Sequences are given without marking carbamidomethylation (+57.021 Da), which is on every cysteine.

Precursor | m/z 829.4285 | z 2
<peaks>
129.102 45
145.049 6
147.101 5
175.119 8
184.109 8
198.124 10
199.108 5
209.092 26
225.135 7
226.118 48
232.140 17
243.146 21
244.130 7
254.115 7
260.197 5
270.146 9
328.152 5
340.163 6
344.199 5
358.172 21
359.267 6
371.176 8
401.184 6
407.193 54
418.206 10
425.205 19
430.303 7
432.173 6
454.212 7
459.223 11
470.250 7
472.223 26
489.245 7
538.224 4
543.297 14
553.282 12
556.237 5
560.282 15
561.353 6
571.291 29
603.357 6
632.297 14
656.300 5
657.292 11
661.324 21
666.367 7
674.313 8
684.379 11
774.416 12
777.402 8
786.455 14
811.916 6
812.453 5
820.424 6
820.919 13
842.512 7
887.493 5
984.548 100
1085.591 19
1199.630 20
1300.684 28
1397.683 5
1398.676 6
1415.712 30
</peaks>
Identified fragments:
- y10+, 984.548
- b2-NH3+, 226.118
- y14+, 1415.712
- y13+, 1300.684
- y5-NH3+, 472.223
- y7+, 661.324
- b3+, 358.172
- b2+, 243.146
- y12+, 1199.630
- y11+, 1085.591
- y2+, 232.140
- y6+, 560.282
- y11++, 543.297
- parent-NH3++, 820.919
- y8+, 774.416
- b6-NH3+, 657.292
- b4+, 459.223
- y4+, 418.206
- b6+, 674.313
- y1+, 175.119
- y5+, 489.245
- int KD, 244.130
- b2-H2O+, 225.135
- y14-NH3+, 1398.676
- parent-H2O++, 820.424
- b3-H2O+, 340.163
- y4-NH3+, 401.184
- int DTNT, 432.173
- b6-H2O+, 656.300
- y14-H2O+, 1397.683
- b5-NH3+, 556.237
- y9+, 887.493
- int TP, 199.108
Assignment: NKDTNTPLLTAAGEGR, probability 0.99
PTMs: none
Molecular formula: C68H116N22O26
Precursor mass error: -0.4 ppm
Intensity explained: 59%
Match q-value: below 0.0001
Protein's organism: Chlamydomonas reinhardtii

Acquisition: The sample was obtained from Chlamydomonas reinhardtii. The sample: strain: 21gr (CC-1690, mt+); genotype: wild type; material: cilia. Digested with trypsin. Which instrument and fragmentation? Q Exactive HF and HCD.